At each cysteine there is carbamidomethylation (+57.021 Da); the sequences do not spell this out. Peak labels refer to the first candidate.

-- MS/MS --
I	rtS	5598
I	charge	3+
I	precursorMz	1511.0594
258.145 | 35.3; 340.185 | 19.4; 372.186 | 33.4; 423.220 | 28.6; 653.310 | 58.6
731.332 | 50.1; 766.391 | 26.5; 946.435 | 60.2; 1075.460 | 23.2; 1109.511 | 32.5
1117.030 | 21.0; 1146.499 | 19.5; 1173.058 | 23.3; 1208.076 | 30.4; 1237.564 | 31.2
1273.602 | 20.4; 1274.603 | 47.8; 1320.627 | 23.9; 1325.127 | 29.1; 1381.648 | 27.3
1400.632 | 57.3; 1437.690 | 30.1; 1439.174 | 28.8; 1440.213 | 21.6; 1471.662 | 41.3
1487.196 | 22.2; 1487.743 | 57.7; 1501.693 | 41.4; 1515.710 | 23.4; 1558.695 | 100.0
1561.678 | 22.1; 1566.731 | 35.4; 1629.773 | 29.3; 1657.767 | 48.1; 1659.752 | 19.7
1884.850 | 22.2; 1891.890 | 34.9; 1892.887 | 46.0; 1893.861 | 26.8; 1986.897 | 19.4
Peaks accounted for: 423.22 y3 | 653.31 y5 | 766.39 y6 | 1109.51 y9 | 1237.56 y10 | 1400.63 y11 | 1471.66 y12 | 1558.70 y13 | 1657.77 y14 | 1884.85 y16 | 1320.63 y23++ | 258.15 b3 | 372.19 b4 | 731.33 b7 | 946.44 b9 | 1075.46 b10 | 1146.50 b11 | 1274.60 b12 | 1891.89 b17 | 1208.08 b22++ | 1273.60 b23++ | 1437.69 b26++ | 340.19 int(PEI) | 1892.89 b17 iso1
Possible identities: {"SGINPFDSQEAKPYKNDPEILAMTNLVSAYQNNDITEFEK": "90%"}
PTMs: none | Theoretical neutral mass: 4530.1537 Da | Bond coverage: 20 of 39 | From protein: COP9 signalosome complex subunit 2 (COPS2, P61201) | Residues: 289-328 | Taxon: Homo sapiens | Stretches of unproven order: S1-I3, P5-D7, S8-Q9, P13-D17, P18-A22, N25-L26, N32-D34, T36-E37, F38-K40

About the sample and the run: The origin of the sample is Homo sapiens. Experimental condition: extract: whole proteome; method: triplex SILAC (light/medium/heavy), basic reversed-phase fractionation, Q Exactive; silac mix: light lenalidomide 1 uM, medium lenalidomide 10 uM, heavy DMSO; fraction: 14. Peptides were produced with trypsin as the protease. Fragmented using HCD.